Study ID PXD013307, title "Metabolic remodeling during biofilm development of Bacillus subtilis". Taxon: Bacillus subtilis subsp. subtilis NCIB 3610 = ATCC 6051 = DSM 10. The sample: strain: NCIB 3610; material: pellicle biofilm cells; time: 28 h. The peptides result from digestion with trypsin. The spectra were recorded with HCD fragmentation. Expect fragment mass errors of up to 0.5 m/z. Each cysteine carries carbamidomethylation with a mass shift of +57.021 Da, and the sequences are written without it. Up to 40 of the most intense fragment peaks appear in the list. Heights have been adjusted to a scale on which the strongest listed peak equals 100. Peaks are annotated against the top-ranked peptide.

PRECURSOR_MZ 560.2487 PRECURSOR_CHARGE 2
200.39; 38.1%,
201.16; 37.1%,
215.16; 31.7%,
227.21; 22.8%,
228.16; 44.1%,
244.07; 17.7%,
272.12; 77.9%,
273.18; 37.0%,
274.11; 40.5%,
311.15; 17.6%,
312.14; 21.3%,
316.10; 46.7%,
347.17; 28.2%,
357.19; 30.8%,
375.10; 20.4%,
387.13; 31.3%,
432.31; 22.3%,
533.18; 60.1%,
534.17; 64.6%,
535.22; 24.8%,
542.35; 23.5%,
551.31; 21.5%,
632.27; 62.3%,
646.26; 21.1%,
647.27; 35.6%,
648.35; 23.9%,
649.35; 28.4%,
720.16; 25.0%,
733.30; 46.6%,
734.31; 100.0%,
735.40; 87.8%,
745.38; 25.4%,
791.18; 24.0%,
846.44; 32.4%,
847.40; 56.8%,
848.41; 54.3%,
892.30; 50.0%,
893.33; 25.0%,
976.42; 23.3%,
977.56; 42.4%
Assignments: 228.16 = b2, 311.15 = b3-H2O, 312.14 = b3-NH3, 316.10 = y2, 387.13 = y3, 551.31 = precursor-H2O++, 649.35 = y5, 720.16 = y6, 733.30 = b7, 791.18 = y7, 892.30 = y8, 893.33 = y8 13C
Leading candidate: NLTAAFDAHC
Match confidence: 0.99
Modifications: only the fixed ones | Elemental formula: C47H70N14O16S | Matched intensity: 25% | Backbone bonds with an ion: 6 of 9 | From protein: Bacilliredoxin BrxA (brxA, P54170) | Organism: Bacillus subtilis | Observed mass: 1118.483 Da